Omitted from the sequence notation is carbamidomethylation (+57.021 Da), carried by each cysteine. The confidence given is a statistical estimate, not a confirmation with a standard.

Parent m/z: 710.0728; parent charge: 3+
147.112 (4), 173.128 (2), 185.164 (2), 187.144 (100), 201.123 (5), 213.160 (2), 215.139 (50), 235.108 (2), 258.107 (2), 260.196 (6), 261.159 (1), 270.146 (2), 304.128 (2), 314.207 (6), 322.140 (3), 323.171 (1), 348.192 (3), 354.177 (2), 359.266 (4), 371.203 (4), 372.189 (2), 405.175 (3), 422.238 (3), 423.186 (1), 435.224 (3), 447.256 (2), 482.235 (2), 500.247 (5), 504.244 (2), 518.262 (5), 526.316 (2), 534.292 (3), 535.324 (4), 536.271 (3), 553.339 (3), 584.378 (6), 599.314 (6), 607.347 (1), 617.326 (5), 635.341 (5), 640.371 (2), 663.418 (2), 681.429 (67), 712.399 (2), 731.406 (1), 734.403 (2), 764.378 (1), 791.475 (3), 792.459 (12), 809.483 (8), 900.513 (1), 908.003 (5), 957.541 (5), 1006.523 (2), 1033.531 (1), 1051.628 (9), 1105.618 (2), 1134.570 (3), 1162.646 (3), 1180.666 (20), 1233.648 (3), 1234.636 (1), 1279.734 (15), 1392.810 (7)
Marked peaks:
y1	147.112
internal VT-28	173.128
internal LV-28	185.164
a2	187.144
internal VT	201.123
internal LV	213.160
b2	215.139
internal SF	235.108
y2	260.196
internal FL	261.159
internal SSF-18	304.128
b3	314.207
internal SSF	322.140
internal QPP	323.171
internal SFL	348.192
internal EK[GG]-18	354.177
y3	359.266
internal K[GG]Q	371.203
internal EK[GG]	372.189
internal PPQV	422.238
internal TSSF	423.186
internal SSFL	435.224
internal SFLV	447.256
internal EK[GG]Q-18	482.235
internal EK[GG]Q	500.247
y8(2+)	526.316
internal PPQVL	535.324
y5	584.378
internal VEK[GG]Q	599.314
y10(2+)	640.371
y6	681.429
y7-17	792.459
y7	809.483
y15(2+)	908.003
y16(2+)	957.541
y8	1051.628
y9-18	1162.646
y9	1180.666
y10	1279.734
y11	1392.810
Leading candidate: TLVTSSFLVEK[GG]QPPQVLK
How sure: almost certain
Formula: C97H162N24O29 | Share of listed intensity explained: 87% | Backbone bonds with an ion: 12 of 17 | Protein match: Signal transducer and transcription activator 6 (Stat6, P52633) | Taxon: Mus musculus | Measured neutral mass: 2127.197 Da | Residues whose order the peaks leave open: T1-L2, T4-F7, P14-Q15

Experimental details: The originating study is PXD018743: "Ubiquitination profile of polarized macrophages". The analysed material came from Mus musculus. The sample: material: macrophages; treatment: vehicle (PBS); extract: K-ε-GG ubiquitin remnant peptide enrichment. The protein sample was treated with trypsin for digestion. Acquisition: HCD on Q Exactive.